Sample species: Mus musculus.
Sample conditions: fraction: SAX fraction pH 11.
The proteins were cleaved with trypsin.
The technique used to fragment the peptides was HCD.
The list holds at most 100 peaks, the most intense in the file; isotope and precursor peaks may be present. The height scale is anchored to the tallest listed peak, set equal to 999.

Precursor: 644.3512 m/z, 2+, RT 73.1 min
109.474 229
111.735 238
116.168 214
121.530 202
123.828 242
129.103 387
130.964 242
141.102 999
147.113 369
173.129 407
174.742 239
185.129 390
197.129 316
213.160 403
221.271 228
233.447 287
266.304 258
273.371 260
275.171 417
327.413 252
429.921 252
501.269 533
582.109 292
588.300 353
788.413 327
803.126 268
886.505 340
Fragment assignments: y1 +K 147.113; y2 +Q 275.171; y4 +PE 501.269; y5 +S 588.300; y7 +TV 788.413; y1-18 129.103
What it could be:
- IWTVTVSPEQK - 0.98
Modifications: none
Explained intensity: 27%
Cleavages seen: 5 of 10
Observed mass: 1286.688 Da